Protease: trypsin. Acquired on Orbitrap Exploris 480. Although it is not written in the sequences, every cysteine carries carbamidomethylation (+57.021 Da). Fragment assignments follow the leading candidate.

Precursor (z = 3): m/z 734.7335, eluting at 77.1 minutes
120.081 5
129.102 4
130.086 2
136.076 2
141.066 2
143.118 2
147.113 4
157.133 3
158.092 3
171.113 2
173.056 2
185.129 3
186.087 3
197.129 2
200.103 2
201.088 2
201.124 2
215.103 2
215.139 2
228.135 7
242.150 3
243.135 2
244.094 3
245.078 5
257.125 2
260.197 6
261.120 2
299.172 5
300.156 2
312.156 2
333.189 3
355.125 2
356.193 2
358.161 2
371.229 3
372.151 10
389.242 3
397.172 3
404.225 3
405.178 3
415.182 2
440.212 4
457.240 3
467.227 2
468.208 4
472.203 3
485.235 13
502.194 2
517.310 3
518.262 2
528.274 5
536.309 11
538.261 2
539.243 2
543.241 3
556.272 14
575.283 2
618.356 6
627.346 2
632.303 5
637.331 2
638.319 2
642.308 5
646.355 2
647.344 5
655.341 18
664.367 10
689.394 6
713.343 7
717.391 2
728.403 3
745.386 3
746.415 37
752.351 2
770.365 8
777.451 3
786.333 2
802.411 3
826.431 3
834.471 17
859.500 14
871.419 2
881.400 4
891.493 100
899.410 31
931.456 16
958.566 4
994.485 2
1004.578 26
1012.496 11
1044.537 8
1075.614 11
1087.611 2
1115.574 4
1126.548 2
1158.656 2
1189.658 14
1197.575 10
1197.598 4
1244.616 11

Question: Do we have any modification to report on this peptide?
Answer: Reportable modification: yes; oxidation on M3.

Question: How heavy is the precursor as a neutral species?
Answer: Subtract 1.00728 from the m/z and multiply the result by 3: 2201.179 Da.

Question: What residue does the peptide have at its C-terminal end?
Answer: R, that is, arginine.

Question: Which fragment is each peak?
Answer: 158.092 [y1-NH3], 242.150 [internal LGA], 300.156 [internal AEV], 333.189 [y3], 404.225 [y4], 517.310 [y5], 618.356 [y6], 689.394 [y7], 728.403 [y8-H2O], 746.415 [y8], 802.411 [b7], 859.500 [y9], 931.456 [b8], 958.566 [y10], 1044.537 [b9], 1087.611 [y11], 1115.574 [b10], 1158.656 [y12], 1244.616 [b11]

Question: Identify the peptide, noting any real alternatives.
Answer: KNM[Oxidation]VLAEELAEVLGATLAGTR 99%